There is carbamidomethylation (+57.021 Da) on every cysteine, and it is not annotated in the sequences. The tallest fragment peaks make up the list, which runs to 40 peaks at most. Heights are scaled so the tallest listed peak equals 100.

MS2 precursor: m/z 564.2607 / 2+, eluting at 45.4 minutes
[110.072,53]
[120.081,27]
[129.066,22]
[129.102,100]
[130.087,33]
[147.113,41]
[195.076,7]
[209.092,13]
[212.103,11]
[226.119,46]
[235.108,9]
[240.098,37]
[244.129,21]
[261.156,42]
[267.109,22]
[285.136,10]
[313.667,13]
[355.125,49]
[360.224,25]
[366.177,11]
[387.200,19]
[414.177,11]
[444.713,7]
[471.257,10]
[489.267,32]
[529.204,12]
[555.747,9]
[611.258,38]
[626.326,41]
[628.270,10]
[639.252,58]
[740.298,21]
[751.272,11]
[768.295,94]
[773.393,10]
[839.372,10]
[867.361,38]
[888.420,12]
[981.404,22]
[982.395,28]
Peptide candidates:
* [Gln->pyro-Glu]-QQDFHEVNK (very strong, 99%)
Calculated monoisotopic mass: 1126.5043 Da
Source protein: Sciellin (SCEL, O95171)
Order taken from the database: Q1-Q2
Fragment assignments: [(110.072, "H immonium"), (120.081, "F immonium"), (129.102, "y1-H2O"), (130.087, "y1-NH3"), (147.113, "y1"), (212.103, "a2"), (240.098, "b2"), (244.129, "y2-NH3"), (261.156, "y2"), (267.109, "internal HE"), (285.136, "internal FH"), (313.667, "y5++"), (355.125, "b3"), (360.224, "y3"), (366.177, "internal HEV"), (387.200, "y6++"), (414.177, "internal FHE"), (444.713, "y7++"), (471.257, "y4-H2O"), (489.267, "y4"), (529.204, "internal DFHE"), (555.747, "precursor-NH3++"), (611.258, "a5"), (626.326, "y5"), (639.252, "b5"), (740.298, "a6"), (751.272, "b6-NH3"), (768.295, "b6"), (773.393, "y6"), (839.372, "a7"), (867.361, "b7"), (888.420, "y7"), (981.404, "b8")]

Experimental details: The analysed material came from Homo sapiens. Conditions of this sample: material: stimulated saliva; extract: LysC and trypsin digest; method: nano-LC C18 reversed phase, Q Exactive HF, top12 DDA HCD. The digestion used trypsin. The method of fragmentation was HCD.